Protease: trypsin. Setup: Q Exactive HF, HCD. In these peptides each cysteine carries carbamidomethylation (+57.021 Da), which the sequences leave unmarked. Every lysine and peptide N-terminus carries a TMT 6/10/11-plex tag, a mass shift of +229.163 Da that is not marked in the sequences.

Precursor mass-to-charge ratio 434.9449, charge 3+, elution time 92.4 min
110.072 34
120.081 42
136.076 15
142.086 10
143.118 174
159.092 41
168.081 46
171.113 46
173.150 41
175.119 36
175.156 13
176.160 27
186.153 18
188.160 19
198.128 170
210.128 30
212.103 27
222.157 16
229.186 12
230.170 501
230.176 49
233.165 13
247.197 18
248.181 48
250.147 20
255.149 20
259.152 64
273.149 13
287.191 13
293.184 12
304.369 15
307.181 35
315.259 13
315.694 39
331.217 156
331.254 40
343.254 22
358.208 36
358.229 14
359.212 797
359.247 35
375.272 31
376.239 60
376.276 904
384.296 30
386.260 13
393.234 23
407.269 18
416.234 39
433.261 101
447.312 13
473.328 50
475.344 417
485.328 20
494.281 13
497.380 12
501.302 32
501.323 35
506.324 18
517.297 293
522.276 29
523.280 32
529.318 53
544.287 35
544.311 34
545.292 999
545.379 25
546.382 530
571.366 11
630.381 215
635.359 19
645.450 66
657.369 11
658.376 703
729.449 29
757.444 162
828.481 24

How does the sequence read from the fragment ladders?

Precursor at m/z 434.9449 and 3+, hence neutral mass 1301.813 Da.

y fragments, read from the C-terminus, starting with one water and one proton (19.018):
y1 376.276: +357.258 = K(+229.16)
y2 475.344: +99.068 = V
y3 546.382: +71.038 = A
y4 645.450: +99.068 = V
Last y ion to whole peptide (MH+): 657.37 = an open gap

b ladder, read from the N-terminal end, beginning with a proton (1.007):
b1 359.212: +358.205 = E with the terminal +229.16
b2 545.292: +186.080 = W
b3 658.376: +113.084 = L/I
b4 757.444: +99.068 = V
b5 828.481: +71.037 = A
The last b ion falls 456.33 short of MH+ minus water, which corresponds to a gap that fits K(+229.16) + V (order open)

The match is the peptide EWLVAVK. Its calculated mass is 1301.811 Da. The masses do not tell L from I, so that choice is not read from the ladders.

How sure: 99%
Marked peaks:
int VA-CO 143.118
immonium W 159.092
int VA 171.113
intact tag 230.170
a1 331.217
b1 359.212
y1-NH3 359.247
y1 376.276
y2 475.344
a2 517.297
b2 545.292
y3 546.382
a3 630.381
y4 645.450
b3 658.376
a4 729.449
b4 757.444
b5 828.481